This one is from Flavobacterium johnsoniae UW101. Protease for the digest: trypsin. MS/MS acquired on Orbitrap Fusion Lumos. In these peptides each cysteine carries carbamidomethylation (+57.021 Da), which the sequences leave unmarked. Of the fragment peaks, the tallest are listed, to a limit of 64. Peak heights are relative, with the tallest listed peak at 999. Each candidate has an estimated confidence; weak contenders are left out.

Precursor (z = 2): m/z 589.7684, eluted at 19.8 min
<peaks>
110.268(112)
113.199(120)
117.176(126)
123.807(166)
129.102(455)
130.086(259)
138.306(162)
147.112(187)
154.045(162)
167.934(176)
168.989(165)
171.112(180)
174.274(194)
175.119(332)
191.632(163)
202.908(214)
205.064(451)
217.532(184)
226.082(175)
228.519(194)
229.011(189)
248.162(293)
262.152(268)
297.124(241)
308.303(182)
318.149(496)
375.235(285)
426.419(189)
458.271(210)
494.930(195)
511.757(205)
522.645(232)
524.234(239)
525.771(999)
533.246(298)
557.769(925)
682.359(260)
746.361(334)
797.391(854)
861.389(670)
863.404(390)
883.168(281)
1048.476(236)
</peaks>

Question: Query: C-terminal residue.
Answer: Residue: arginine (R).

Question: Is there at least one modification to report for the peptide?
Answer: Yes, modified as follows: oxidation on M1 and oxidation on M7.

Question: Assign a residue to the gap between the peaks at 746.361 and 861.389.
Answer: It works out to 115.028, which fits aspartate (D) (residue mass 115.027).

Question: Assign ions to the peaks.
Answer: 175.119 (y1), 205.064 (b2), 262.152 (y2), 318.149 (b3), 375.235 (y3), 458.271 (y4-CH4SO), 557.769 (precursor-CH4SO++), 682.359 (y6-CH4SO), 746.361 (y6), 797.391 (y7-CH4SO), 861.389 (y7)

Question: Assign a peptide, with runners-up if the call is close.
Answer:
* M[Oxidation]GIDSHM[Oxidation]ISR | 99%

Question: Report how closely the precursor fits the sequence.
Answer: The error is +0.2 ppm, given a calculated m/z of 589.7683.